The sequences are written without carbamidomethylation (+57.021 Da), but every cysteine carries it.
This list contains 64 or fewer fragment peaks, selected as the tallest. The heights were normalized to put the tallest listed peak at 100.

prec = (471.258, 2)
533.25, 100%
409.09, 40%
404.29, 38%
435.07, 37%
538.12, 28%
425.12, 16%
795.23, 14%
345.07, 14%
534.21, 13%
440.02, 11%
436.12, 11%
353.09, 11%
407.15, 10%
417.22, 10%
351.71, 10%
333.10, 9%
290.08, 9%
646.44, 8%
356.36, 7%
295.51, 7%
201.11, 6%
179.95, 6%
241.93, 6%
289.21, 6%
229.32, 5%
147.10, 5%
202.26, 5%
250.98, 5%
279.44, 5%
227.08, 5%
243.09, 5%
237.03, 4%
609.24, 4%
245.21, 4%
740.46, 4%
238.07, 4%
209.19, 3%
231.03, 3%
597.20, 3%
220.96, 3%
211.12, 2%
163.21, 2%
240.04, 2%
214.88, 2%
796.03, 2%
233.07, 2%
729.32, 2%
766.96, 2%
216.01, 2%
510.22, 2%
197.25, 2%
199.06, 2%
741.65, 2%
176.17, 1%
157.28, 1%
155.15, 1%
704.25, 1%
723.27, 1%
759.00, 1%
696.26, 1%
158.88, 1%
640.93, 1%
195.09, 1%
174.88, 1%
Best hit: (-17.03)-QALLEAWK [high]
Formula: C45H68N10O12
Backbone bonds with an ion: 5 of 7
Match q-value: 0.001
Precursor neutral mass: 940.501 Da
Stretches of unproven order: Q1-L3
Peak identities: 147.10 = y(1), 333.10 = y(2), 404.29 = y(3), 409.09 = b(4), 533.25 = y(4), 534.21 = y(4) isotope, 538.12 = b(5), 609.24 = b(6), 646.44 = y(5), 795.23 = b(7), 796.03 = b(7) isotope

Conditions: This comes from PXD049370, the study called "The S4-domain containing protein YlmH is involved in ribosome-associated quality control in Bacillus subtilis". Material from Bacillus subtilis subsp. subtilis str. 168 was analysed. Recorded for this sample: strain: 168; material: cells; medium: LB; extract: anti-FLAG affinity pull-down, in-gel tryptic digest. Enzyme used for proteolysis: trypsin. For these measurements the instrument was Q Exactive Plus. Fragment m/z values are accurate only to about 0.5.